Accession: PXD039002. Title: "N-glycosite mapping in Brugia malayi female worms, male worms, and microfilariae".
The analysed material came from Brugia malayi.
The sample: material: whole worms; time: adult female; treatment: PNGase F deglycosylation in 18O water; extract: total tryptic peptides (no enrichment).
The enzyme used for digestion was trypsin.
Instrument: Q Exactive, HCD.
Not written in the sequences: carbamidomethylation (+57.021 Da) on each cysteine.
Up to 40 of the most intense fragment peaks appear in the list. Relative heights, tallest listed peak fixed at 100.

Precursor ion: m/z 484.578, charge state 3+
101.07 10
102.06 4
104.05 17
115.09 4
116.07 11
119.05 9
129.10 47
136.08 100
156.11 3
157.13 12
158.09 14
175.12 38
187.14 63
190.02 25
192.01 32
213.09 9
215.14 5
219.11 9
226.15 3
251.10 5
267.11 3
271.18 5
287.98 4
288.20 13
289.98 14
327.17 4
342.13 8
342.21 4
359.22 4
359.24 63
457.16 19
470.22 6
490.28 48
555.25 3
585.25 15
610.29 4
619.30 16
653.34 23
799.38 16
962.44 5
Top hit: TIKPDEDYMALR
Chance of being right: 99%
Chemical formula: C63H102N16O21S; Monoisotopic mass: 1450.7126 Da; Cleavages seen: 7 of 11; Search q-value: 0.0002; Residues the ladder does not order: T1-I2, P4-D7
Annotated peaks: y1 (175.12); y2 (288.20); y3 (359.24); y4 (490.28); y5 (653.34); y5²⁺ (327.17); y9²⁺ (555.25); y10²⁺ (619.30); b2 (215.14); b7 (799.38); b8 (962.44); y1-NH3 (158.09); y2-NH3 (271.18); y3-NH3 (342.21); y10-H2O²⁺ (610.29); a2 (187.14); internal PD (213.09); internal KP (226.15); internal PDE (342.13); internal PDED (457.16); internal KPDE (470.22); Imm-E (102.06); Imm-M (104.05); Imm-Y (136.08)